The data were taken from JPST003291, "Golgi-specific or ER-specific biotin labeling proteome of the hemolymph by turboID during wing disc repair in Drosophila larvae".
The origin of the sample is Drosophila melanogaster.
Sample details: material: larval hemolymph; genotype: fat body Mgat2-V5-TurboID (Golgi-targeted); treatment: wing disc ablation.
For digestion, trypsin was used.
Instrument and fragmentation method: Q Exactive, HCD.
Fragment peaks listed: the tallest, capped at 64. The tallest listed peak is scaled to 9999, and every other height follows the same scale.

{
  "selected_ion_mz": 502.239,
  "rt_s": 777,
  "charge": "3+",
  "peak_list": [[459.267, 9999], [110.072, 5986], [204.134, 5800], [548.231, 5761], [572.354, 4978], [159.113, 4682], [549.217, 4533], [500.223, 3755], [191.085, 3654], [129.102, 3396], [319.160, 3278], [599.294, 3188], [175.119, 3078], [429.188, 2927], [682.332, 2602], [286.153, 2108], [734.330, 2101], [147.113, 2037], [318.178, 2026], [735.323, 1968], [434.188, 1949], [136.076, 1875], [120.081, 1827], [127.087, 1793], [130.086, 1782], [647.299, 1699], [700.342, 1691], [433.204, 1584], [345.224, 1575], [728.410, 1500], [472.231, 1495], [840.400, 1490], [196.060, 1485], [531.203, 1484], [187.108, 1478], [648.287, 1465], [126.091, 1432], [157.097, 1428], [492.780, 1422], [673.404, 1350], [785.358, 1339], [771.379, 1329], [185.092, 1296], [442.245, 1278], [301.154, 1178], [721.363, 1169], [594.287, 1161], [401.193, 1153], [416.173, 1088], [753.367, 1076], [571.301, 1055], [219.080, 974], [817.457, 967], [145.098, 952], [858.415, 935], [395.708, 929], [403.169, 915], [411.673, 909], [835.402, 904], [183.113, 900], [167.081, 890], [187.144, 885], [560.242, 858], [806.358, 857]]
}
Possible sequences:
  AGYHAVTASVDDNGK: firm, 99%
Modifications: none
Elemental formula: C63H97N19O24
Bond coverage: 11 of 14
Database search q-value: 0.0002
From protein: Fondue, isoform B (fon, Q9VIX7)
Protein positions: 555-569
Organism: Drosophila melanogaster
Peak annotations: 147.113 is y1+; 204.134 is y2+; 318.178 is y3+; 433.204 is y4+; 548.231 is y5+; 647.299 is y6+; 734.330 is y7+; 429.188 is b4+; 500.223 is b5+; 599.294 is b6+; 700.342 is b7+; 771.379 is b8+; 858.415 is b9+; 129.102 is y1-H2O+; 130.086 is y1-NH3+; 187.108 is y2-NH3+; 301.154 is y3-NH3+; 416.173 is y4-NH3+; 531.203 is y5-NH3+; 682.332 is b7-H2O+; 753.367 is b8-H2O+; 840.400 is b9-H2O+; 401.193 is a4+; 472.231 is a5+; 571.301 is a6+; 110.072 is immonium H; 136.076 is immonium Y